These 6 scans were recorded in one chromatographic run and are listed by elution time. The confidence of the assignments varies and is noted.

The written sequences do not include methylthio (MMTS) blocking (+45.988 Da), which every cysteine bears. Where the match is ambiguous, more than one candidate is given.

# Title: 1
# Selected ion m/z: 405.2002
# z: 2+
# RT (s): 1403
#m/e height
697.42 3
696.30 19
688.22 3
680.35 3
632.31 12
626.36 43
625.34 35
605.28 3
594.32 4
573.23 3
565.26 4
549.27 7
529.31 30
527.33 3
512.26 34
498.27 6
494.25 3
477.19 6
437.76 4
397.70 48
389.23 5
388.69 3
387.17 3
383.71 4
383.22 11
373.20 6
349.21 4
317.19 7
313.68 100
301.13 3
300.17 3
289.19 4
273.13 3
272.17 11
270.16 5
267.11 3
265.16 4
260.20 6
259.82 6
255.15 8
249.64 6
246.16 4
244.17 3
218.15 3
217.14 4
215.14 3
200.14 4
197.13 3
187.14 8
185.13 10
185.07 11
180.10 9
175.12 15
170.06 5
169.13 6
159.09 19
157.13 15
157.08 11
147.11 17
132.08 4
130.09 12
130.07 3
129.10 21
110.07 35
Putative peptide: IMEM[+15.9949]AAK
Match probability: 0.55
Alternative assignments: IM[+15.9949]EMAAK (confidence 0.35)
Annotated peaks (best match):
147.11  y1
218.15  y2
289.19  y3
565.26  y5
696.30  y6
129.10  y1-H2O
130.09  y1-NH3
632.31  y6-CH4SO
217.14  a2
373.20  precursor-CH4SO²⁺

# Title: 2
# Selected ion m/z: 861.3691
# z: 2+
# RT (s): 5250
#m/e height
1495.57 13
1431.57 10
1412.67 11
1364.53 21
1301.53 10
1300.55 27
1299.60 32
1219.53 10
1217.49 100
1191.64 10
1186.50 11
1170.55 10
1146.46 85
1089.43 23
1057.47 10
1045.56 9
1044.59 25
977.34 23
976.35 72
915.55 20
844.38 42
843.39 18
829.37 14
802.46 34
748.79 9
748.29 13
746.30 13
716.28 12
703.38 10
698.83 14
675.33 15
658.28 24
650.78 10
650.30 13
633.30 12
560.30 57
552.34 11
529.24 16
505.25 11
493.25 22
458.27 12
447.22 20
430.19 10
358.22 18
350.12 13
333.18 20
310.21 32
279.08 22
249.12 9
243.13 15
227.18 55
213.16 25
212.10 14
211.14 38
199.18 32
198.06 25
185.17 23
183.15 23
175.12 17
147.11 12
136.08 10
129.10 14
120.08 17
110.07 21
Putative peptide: LLMM[+15.9949]AGIDDCYTSAR
Match probability: 0.99
Annotated peaks:
175.12  y1
746.30  y6
976.35  y8
1089.43  y9
1146.46  y10
1217.49  y11
1364.53  y12
1495.57  y13
748.29  y13²⁺
227.18  b2
358.22  b3
505.25  b4
633.30  b6
1431.57  y13-CH4SO
716.28  y13-CH4SO²⁺
199.18  a2
829.37  precursor-CH4SO²⁺
350.12  int. MM[+15.9949]A
136.08  Imm-Y

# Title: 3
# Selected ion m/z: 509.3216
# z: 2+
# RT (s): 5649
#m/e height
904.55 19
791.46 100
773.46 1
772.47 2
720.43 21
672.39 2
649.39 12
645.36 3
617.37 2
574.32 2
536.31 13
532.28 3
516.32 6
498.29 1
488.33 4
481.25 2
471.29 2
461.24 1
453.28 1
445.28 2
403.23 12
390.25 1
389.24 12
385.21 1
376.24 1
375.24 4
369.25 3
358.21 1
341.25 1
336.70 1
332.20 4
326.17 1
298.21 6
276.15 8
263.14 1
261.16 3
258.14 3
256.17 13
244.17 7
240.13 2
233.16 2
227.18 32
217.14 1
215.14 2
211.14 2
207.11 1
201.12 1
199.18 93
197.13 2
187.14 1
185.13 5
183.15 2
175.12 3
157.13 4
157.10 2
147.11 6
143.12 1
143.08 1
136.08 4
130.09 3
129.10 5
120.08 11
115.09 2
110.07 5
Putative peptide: LLAALFLEK
Match probability: 0.99
Annotated peaks:
147.11  y1
276.15  y2
389.24  y3
536.31  y4
649.39  y5
720.43  y6
791.46  y7
904.55  y8
227.18  b2
298.21  b3
369.25  b4
129.10  y1-H2O
130.09  y1-NH3
258.14  y2-H2O
199.18  a2
341.25  a4
115.09  int. AA-CO
143.08  int. AA
157.13  int. LA-CO
185.13  int. LA
233.16  int. LF-CO
256.17  int. LAA
261.16  int. LF
332.20  int. ALF
403.23  int. AALF
445.28  int. ALFL
120.08  Imm-F

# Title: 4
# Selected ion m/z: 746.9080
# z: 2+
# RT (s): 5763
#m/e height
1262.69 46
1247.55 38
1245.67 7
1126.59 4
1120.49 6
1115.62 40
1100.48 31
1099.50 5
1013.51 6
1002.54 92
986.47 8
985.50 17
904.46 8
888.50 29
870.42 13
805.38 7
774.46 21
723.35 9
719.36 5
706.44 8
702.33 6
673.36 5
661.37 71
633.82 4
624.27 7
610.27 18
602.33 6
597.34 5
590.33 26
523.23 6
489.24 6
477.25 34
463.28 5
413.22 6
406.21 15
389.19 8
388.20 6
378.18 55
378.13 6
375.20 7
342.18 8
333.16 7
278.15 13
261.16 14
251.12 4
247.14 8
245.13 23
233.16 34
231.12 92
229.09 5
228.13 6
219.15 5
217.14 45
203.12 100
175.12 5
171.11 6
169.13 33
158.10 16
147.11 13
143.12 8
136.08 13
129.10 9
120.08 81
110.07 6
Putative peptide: MVFINNIALAQMK
Match probability: 0.99
Annotated peaks:
147.11  y1
278.15  y2
406.21  y3
477.25  y4
590.33  y5
661.37  y6
774.46  y7
888.50  y8
1002.54  y9
1115.62  y10
1262.69  y11
231.12  b2
378.18  b3
719.36  b6
129.10  y1-H2O
388.20  y3-H2O
389.19  y3-NH3
1245.67  y11-NH3
702.33  b6-NH3
203.12  a2
219.15  int. VF-CO
228.13  int. IN
229.09  int. NN
233.16  int. FI-CO
247.14  int. VF
261.16  int. FI
342.18  int. INN
375.20  int. FIN
413.22  int. NNIA
489.24  int. FINN
120.08  Imm-F

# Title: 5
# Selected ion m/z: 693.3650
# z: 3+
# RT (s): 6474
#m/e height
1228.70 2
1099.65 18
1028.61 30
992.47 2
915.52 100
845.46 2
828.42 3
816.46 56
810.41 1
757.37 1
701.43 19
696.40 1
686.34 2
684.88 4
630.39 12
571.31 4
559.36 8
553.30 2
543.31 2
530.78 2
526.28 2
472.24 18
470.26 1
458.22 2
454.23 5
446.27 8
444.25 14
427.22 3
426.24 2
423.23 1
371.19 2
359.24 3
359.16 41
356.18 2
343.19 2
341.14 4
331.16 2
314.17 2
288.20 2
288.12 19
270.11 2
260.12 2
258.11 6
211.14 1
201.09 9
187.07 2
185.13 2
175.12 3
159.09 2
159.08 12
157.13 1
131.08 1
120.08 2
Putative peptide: WPTHPLLIQCFADHILK
Match probability: 0.60
Alternative assignments: anything else (confidence 0.40)
Annotated peaks:
696.40  y6
992.47  y8
845.46  b7
423.23  b7²⁺
120.08  Imm-F
159.09  Imm-W
Likely also present: TGEAIVDAALSALR, 2+, precursor 693.89. Ions: b2 159.08, y1 175.12, b3 288.12, y2 288.20, b4 359.16, y4 446.27, b5 472.24, y5 559.36, b6 571.31, y6 630.39, b7 686.34, y7 701.43, y8 816.46, b9 828.42, y9 915.52, y10 1028.61, y11 1099.65

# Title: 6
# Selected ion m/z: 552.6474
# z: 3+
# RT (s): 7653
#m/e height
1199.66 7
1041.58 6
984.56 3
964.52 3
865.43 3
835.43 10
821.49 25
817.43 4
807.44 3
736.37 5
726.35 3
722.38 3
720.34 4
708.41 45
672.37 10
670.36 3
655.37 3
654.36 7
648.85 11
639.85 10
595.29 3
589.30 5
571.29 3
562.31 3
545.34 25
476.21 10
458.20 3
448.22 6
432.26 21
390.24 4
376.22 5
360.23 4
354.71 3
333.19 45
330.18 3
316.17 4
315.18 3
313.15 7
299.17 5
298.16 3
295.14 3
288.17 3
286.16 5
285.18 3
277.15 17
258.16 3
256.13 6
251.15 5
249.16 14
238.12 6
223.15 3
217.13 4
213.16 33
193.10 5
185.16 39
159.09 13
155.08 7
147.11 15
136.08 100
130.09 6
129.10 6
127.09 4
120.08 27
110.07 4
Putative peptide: VLFPGTGYLYLVWK
Match probability: 0.99
Annotated peaks:
147.11  y1
333.19  y2
432.26  y3
545.34  y4
708.41  y5
354.71  y5²⁺
821.49  y6
984.56  y7
1041.58  y8
648.85  y11²⁺
722.38  y12²⁺
213.16  b2
360.23  b3
672.37  b7
835.43  b8
129.10  y1-H2O
130.09  y1-NH3
316.17  y2-NH3
639.85  y11-H2O²⁺
654.36  b7-H2O
817.43  b8-H2O
185.16  a2
807.44  a8
127.09  int. PG-CO
155.08  int. PG
238.12  int. PGT-H2O
249.16  int. YL-CO
256.13  int. PGT
258.16  int. VW-CO
277.15  int. YL
286.16  int. VW
313.15  int. PGTG
376.22  int. YLV
390.24  int. LYL
476.21  int. PGTGY
562.31  int. YLVW
589.30  int. PGTGYL
120.08  Imm-F
136.08  Imm-Y
159.09  Imm-W

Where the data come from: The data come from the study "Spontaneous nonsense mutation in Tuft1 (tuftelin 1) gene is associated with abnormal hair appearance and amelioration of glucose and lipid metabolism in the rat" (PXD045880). The sample was taken from Rattus norvegicus. The study asks how a spontaneous nonsense mutation in the Tuft1 gene, found in the BXH6 recombinant inbred rat strain, affects glucose and lipid metabolism. Liver proteomes of four wild-type and four Tuft1 mutant BXH6 rats were compared by label-free DDA proteomics. Experimental condition: strain: BXH6 recombinant inbred; material: liver; genotype: wild type. The digesting enzyme was trypsin. MS instrument: Orbitrap Exploris 480 | fragmentation: HCD.